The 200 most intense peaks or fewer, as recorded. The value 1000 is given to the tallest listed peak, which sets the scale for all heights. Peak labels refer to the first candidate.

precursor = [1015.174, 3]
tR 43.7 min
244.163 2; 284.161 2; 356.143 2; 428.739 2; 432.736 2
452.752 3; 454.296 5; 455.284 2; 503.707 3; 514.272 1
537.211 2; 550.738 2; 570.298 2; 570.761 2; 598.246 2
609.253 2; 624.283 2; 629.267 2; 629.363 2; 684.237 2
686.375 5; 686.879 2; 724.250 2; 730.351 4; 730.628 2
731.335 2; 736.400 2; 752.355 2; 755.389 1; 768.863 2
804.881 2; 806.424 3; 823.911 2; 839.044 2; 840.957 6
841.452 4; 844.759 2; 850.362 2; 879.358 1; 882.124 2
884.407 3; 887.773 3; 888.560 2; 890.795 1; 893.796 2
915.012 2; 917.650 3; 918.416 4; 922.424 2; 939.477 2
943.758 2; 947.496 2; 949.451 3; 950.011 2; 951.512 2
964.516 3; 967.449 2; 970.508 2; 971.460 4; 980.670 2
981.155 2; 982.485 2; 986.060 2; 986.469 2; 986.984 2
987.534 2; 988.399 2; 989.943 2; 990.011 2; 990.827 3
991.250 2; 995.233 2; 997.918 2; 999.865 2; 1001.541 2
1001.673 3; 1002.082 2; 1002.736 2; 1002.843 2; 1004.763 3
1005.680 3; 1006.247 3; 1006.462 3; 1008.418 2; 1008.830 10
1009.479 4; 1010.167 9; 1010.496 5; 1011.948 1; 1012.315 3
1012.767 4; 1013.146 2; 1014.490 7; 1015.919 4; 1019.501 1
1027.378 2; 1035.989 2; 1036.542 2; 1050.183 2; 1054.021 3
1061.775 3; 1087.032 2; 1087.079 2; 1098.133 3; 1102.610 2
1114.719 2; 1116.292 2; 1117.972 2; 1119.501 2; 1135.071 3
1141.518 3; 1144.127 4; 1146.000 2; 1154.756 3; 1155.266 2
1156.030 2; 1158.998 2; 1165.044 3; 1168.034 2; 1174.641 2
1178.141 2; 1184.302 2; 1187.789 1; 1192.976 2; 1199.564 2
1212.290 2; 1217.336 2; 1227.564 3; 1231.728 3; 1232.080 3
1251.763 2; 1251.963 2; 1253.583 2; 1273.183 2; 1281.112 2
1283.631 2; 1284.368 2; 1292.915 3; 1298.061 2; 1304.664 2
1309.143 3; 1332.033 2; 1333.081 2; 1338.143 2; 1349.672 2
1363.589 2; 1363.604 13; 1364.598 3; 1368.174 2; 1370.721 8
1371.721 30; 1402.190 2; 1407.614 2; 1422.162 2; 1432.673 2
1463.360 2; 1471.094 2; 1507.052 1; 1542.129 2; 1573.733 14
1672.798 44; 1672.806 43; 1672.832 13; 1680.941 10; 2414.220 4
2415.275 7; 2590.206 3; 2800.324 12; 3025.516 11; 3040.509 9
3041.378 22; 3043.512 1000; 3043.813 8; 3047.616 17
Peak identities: 244.163: y2, 629.267: b5, 840.957: y15++, 841.452: y15++ M+1, 950.011: y17++, 971.460: b17++, 1008.418: b8, 1035.989: b18++, 1087.079: y19++, 1102.610: y9, 1156.030: b20-NH3++, 1363.604: b11, 1364.598: b11 M+1, 1371.721: y12, 1573.733: b13, 1672.798: b14, 1680.941: y15, 2415.275: y21, 2590.206: b22, 2800.324: b24, 3043.512: precursor
Match: VNWNDQNHHAFPLVPGDEKEYVPLPK (low)

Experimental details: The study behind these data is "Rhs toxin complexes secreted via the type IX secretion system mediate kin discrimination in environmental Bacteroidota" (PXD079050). The sample was taken from Chryseobacterium nematophagum. Peptides were generated by digestion with trypsin. Tandem mass spectra were obtained on timsTOF HT.